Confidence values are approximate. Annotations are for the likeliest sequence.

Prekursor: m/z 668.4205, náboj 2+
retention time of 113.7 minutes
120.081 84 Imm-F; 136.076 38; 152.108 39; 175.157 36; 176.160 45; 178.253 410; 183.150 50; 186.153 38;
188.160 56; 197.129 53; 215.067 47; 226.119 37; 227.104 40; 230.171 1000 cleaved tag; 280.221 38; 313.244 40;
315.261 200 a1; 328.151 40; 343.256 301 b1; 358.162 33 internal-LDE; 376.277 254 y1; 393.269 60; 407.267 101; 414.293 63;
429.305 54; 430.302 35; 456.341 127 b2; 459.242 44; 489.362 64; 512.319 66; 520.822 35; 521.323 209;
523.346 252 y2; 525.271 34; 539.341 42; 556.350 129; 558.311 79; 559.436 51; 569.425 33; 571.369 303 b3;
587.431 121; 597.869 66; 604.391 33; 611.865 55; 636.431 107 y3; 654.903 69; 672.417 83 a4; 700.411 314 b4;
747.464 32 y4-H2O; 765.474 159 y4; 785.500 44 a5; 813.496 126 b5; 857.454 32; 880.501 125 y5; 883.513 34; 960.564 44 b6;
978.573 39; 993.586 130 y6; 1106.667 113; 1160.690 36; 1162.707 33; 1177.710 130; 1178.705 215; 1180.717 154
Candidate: [+229.1629]-LLDEIFK[+229.1629] - very strong, 99%
PTMs: a TMT 6/10/11-plex tag on the N-terminus and a TMT 6/10/11-plex tag on K7
Chemical formula: C58[13C]8H108N10[15N]2O16
Calculated mass: 1334.8215 Da
Mass error: +3.7 ppm
Share of listed intensity explained: 53%
Bonds covered: 6 of 6
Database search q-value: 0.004
Taxon: Desulfitobacterium hafniense
Neutral mass: 1334.826 Da
Termini: one end was not made by the enzyme

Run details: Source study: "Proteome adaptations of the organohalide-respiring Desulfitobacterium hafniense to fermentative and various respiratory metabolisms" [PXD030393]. Origin (species): Desulfitobacterium hafniense DCB-2. Enzyme: trypsin. Instrument: Orbitrap Fusion Lumos; fragmentation: HCD.